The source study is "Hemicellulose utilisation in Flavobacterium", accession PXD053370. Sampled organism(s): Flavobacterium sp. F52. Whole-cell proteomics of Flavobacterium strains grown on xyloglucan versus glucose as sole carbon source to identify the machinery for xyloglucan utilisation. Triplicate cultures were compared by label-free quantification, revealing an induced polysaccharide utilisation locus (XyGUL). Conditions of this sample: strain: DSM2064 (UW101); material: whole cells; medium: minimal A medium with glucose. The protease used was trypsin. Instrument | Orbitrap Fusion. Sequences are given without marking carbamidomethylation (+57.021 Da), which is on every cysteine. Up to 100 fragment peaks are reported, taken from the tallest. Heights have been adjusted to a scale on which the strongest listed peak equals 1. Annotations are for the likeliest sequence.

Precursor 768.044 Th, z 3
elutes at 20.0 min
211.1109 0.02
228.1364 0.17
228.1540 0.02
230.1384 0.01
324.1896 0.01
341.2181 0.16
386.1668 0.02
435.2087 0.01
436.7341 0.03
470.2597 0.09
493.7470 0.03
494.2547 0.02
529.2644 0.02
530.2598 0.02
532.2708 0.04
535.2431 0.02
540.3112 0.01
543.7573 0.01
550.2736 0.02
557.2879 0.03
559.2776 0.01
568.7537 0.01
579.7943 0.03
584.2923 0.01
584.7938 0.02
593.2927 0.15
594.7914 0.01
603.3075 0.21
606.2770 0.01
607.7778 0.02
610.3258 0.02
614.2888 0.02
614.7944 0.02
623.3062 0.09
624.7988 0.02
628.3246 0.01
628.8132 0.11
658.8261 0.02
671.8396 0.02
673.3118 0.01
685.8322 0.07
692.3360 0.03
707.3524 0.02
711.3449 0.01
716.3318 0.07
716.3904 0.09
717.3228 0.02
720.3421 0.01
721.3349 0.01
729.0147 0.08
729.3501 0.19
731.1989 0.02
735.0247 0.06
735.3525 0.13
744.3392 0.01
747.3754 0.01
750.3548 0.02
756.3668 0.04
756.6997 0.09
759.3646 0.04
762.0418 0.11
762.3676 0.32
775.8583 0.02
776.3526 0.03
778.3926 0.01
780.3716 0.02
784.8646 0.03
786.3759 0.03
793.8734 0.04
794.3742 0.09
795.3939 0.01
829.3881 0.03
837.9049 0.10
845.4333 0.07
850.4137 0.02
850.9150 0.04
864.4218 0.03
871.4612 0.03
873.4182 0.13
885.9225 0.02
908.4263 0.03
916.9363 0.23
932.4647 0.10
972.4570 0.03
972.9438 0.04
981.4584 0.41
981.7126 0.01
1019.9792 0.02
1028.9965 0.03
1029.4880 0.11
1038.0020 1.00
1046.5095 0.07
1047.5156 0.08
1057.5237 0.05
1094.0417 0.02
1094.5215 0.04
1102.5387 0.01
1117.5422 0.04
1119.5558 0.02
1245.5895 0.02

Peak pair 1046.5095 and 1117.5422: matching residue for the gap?
The separation is 71.0327, consistent with alanine (A) at residue mass 71.0371.

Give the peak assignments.
* 532.27 = y5
* 603.31 = y6 +A
* 716.39 = y7 +I
* 845.43 = y8 +E
* 932.46 = y9 +S
* 1046.51 = y10 +N
* 1117.54 = y11 +A
* 559.28 = y11++
* 1245.59 = y12 +Q
* 623.31 = y12++
* 658.83 = y13++ +A
* 716.33 = y14++ +N[+0.9840]
* 837.90 = y16++ +SR
* 873.42 = y17++ +A
* 916.94 = y18++ +S
* 981.46 = y19++ +E
* 1038.00 = y20++ +L
* 692.34 = y20+++
* 735.02 = y21+++ +Q
* 228.14 = b2 +VQ
* 341.22 = b3 +L
* 470.26 = b4 +E
* 557.29 = b5 +S
* 628.32 = b6 +A
* 871.46 = b8 +SR
* 493.75 = b9++ +N[+0.9840]
* 1057.52 = b10 +A
* 529.26 = b10++
* 593.29 = b11++ +Q
* 628.81 = b12++ +A
* 685.83 = b13++ +N
* 729.35 = b14++ +S
* 793.87 = b15++ +E
* 850.41 = b16++ +I
* 885.92 = b17++ +A
* 1029.49 = y10-NH3
* 550.27 = y11-H2O++
* 614.79 = y12-NH3++
* 829.39 = y16-NH3++
* 864.42 = y17-H2O++
* 908.43 = y18-NH3++
* 972.46 = y19-H2O++
* 972.94 = y19-NH3++
* 1029.00 = y20-H2O++
* 211.11 = b2-NH3
* 324.19 = b3-NH3
* 610.33 = b6-H2O
* 584.29 = b11-H2O++
* 720.34 = b14-H2O++
* 784.86 = b15-H2O++
* 762.04 = prec-H2O+++
* 762.37 = prec-NH3+++
* 386.17 = internal N[+0.9840]AQA
* 584.79 = b11-H2O++ iso1
* 735.35 = y21+++ iso1
* 850.92 = b16++ iso1
* 1047.52 = y10 iso1

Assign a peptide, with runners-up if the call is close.
  VQLESASRN[+0.9840]AQANSEIAENAAK (confidence 98%)